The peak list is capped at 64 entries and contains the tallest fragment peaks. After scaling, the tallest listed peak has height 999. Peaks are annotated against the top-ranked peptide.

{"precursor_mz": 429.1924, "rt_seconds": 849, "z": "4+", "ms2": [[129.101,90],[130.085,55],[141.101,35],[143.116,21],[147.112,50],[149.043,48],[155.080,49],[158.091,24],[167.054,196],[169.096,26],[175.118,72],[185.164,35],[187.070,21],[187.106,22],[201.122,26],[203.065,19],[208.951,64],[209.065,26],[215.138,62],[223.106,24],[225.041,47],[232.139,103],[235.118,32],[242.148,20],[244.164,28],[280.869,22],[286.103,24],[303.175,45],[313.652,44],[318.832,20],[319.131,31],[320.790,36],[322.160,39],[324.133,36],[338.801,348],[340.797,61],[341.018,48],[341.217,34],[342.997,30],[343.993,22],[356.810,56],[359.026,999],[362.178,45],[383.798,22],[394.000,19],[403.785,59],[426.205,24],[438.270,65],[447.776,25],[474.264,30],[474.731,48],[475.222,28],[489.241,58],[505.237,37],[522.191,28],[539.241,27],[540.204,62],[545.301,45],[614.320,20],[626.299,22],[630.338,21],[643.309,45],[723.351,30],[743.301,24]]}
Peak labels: 158.091 = y1-NH3 | 175.118 = y1 | 232.139 = y2 | 313.652 = y6^2+ | 319.131 = b6^2+ | 362.178 = y7^2+ | 426.205 = y9^2+ | 474.731 = y10^2+ | 489.241 = y5 | 522.191 = b5-H2O | 540.204 = b5 | 626.299 = y6 | 723.351 = y7
Match: TDHADPEPGAPHAADGR
Assignment confidence: 99%
Mods: none
Calculated mass: 1712.7503 Da
Error: -5.7 ppm
Source protein: Putative octaheme cytochrome c (NITMOv2_1281, A0A0K2GA08)
Measured neutral mass: 1712.740 Da
Stretches of unproven order: T1-D5, G9-A10, A13-D15

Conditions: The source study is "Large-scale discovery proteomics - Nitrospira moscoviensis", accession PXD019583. This one is from Nitrospira moscoviensis. Sample conditions: run type: fraction series; strain: M-1; genome: NZ_CP011801.1; material: cells; medium: NOB mineral salts medium with nitrite; setting: membrane bioreactor, steady state; extract: soluble protein fraction, high pH reversed-phase fractionated; fraction: high pH fraction 1. Protease: trypsin. Data acquired on Q Exactive.